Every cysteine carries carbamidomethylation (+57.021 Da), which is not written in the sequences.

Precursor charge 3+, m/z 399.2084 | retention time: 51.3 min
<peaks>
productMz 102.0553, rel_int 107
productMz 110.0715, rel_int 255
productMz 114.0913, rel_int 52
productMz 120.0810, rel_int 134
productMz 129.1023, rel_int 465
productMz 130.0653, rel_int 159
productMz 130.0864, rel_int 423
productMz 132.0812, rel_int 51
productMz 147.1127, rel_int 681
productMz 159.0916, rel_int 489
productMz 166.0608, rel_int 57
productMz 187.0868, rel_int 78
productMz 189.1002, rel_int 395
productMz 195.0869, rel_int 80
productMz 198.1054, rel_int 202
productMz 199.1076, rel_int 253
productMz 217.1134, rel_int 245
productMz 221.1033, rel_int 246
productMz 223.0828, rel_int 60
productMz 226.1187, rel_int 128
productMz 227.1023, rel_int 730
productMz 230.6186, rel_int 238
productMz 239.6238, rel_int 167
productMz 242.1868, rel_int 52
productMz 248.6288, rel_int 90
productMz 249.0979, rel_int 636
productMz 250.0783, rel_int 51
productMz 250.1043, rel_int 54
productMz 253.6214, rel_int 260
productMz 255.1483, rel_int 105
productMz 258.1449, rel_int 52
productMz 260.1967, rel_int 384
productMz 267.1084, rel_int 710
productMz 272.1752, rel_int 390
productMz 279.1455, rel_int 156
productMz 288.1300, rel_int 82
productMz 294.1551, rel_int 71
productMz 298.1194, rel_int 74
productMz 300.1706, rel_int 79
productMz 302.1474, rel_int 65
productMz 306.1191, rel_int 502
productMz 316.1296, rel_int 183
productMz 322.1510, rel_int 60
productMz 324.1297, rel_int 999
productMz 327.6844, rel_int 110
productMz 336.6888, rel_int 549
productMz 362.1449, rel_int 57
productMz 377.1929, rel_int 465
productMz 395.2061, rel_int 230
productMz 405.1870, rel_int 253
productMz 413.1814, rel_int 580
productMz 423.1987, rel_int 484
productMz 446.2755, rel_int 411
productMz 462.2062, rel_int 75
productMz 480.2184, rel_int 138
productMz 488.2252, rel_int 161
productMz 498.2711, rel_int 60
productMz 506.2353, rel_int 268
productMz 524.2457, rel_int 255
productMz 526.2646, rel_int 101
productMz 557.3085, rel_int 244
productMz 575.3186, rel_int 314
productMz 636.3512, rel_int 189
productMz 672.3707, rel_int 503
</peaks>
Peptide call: EHGVTPEWIK, probability 99%
Modifications: none; Molecular formula: C55H82N14O16; Calculated monoisotopic mass: 1194.6033 Da; Precursor mass error: +0.0 ppm; Observed mass: 1194.603 Da; Order taken from the database: E1-H2
Annotated peaks:
102.0553: a1
110.0715: imm. H
129.1023: y1-H2O
130.0864: y1-NH3
147.1127: y1
159.0916: imm. W
195.0869: HG internal
199.1076: TP internal
227.1023: PE internal
242.1868: y2-H2O
249.0979: b2-H2O
253.6214: b5-H2O++
258.1449: GVT internal
260.1967: y2
267.1084: b2
272.1752: WI-CO internal
294.1551: HGV internal
298.1194: EW-H2O internal
300.1706: WI internal
302.1474: b6-H2O++
306.1191: b3-H2O
316.1296: EW internal
324.1297: b3
327.6844: y5-H2O++
336.6888: y5++
395.2061: a4
405.1870: b4-H2O
413.1814: PEW internal
423.1987: b4
446.2755: y3
506.2353: b5-H2O
524.2457: b5
526.2646: PEWI internal
557.3085: y4-H2O
575.3186: y4
672.3707: y5

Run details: Protein cleavage by trypsin. Mass spectrometer Q Exactive HF, fragmentation HCD.